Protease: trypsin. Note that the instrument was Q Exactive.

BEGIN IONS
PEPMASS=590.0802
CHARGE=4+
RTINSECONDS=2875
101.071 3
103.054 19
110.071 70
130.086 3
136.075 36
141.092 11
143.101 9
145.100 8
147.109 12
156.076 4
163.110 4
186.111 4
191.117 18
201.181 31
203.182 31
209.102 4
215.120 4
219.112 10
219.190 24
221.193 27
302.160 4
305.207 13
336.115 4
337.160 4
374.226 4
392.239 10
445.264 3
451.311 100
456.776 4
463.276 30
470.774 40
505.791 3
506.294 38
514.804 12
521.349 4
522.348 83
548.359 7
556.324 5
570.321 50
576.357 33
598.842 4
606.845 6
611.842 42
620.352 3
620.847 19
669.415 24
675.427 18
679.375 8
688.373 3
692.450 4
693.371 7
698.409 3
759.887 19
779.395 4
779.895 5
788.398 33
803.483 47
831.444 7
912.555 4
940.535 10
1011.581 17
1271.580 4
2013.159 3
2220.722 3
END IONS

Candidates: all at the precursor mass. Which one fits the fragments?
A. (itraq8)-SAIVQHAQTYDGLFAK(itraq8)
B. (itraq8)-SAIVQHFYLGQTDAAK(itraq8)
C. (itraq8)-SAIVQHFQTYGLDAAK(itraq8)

Candidate A.

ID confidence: 99%
Assigned peaks: 101.071 is imm Q, 110.071 is imm H, 136.075 is imm Y, 191.117 is int. FA-CO, 209.102 is int. HA, 219.112 is int. FA, 305.207 is tag ion, 336.115 is int. YDG, 337.160 is int. QHA, 392.239 is b1, 445.264 is b2-H2O, 451.311 is y1, 463.276 is b2, 470.774 is b6++, 506.294 is b7++, 522.348 is y2, 548.359 is a3, 570.321 is b8++, 576.357 is b3, 611.842 is b9-H2O++, 620.847 is b9++, 669.415 is y3, 675.427 is b4, 693.371 is b10-H2O++, 759.887 is b11++, 779.395 is b12-H2O++, 779.895 is b12-H2O++ 13C, 788.398 is b12++, 803.483 is b5, 940.535 is b6, 1011.581 is b7